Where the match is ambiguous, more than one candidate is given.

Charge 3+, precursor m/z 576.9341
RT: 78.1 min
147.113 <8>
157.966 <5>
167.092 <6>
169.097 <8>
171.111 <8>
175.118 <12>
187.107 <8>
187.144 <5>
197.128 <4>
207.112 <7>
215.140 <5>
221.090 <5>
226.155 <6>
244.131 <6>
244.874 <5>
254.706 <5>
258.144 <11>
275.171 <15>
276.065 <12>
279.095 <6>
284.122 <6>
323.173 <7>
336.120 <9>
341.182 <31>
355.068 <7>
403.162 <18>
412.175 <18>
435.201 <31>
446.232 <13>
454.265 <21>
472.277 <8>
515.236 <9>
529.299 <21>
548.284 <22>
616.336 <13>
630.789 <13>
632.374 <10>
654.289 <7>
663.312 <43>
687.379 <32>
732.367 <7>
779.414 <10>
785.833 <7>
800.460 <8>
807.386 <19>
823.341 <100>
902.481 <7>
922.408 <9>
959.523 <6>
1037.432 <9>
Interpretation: (cam)-LSTIGYDVC(cam)DLC(cam)GAK 0.85
Calculated monoisotopic mass: 1727.7859 Da
Intensity explained: 63%
Neutral mass: 1727.780 Da
Annotation:
- 147.113: y(1)
- 171.111: b(1)
- 187.144: int(TI-CO)
- 197.128: int(TI-H2O)
- 215.140: int(TI)
- 221.090: int(GY)
- 258.144: b(2)
- 275.171: y(3)
- 276.065: int(C(cam)D)
- 279.095: int(YD)
- 336.120: int(GYD)
- 341.182: b(3)-H2O
- 412.175: y(7)^2
- 435.201: y(4)
- 454.265: b(4)-H2O
- 472.277: b(4)
- 529.299: b(5)
- 548.284: y(5)
- 663.312: y(6)
- 807.386: b(7)
- 823.341: y(7)
- 922.408: y(8)
- 1037.432: y(9)

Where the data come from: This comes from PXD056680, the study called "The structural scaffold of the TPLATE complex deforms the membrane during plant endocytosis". Organism: Arabidopsis thaliana. The study determines the structure and flexibility of the plant TPLATE endocytic complex by integrative structural approaches including crosslinking mass spectrometry. Enzymatic digestion was performed using trypsin.